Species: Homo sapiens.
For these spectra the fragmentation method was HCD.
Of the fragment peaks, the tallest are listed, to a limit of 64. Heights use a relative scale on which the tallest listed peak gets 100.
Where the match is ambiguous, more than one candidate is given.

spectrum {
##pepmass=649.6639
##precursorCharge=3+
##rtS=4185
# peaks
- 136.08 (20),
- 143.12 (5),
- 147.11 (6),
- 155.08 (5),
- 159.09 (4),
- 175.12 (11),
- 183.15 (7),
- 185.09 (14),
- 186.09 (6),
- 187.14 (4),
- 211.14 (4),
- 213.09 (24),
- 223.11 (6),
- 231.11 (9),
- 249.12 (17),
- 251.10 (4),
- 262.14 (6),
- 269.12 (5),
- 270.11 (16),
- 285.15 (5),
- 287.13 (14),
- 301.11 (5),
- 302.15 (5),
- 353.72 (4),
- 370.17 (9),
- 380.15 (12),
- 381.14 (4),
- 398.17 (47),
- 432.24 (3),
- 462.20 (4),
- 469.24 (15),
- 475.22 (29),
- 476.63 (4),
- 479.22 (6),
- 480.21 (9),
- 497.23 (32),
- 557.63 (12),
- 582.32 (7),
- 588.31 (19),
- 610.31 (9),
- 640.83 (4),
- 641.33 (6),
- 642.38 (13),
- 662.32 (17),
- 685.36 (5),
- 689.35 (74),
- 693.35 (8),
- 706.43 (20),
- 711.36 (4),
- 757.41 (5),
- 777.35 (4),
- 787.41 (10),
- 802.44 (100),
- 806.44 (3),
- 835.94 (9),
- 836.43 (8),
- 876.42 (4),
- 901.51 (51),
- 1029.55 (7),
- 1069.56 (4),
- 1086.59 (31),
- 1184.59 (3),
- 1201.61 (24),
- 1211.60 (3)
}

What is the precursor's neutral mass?
1945.970 Da, the result of (m/z minus 1.00728) times 3.

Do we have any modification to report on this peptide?
Negative.

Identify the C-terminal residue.
It is arginine (R).

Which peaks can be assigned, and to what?
immonium Y (136.08), y1 (175.12), internal LP-CO (183.15), internal PD-CO (185.09), internal GQ (186.09), internal LP (211.14), internal PD (213.09), internal SY-CO (223.11), internal SY (251.10), internal PDG (270.11), internal GQV (285.15), y2-NH3 (287.13), internal DGQ (301.11), internal PDGQ (398.17), y4 (475.22), internal PDGQV (497.23), y5 (588.31), y12-H2O 2+ (640.83), y12-NH3 2+ (641.33), y6 (689.35), y7 (802.44), y8 (901.51), y9 (1029.55), y10-NH3 (1069.56), y10 (1086.59), y11-NH3 (1184.59), y11 (1201.61)

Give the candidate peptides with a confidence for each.
1) RSYELPDGQVITIGNER 0.90

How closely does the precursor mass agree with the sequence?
-8.1 ppm, based on a calculated m/z of 649.6692.

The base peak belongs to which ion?
The peak at m/z 802.44 is y7: the last 7 residues (ITIGNER), charge 1+.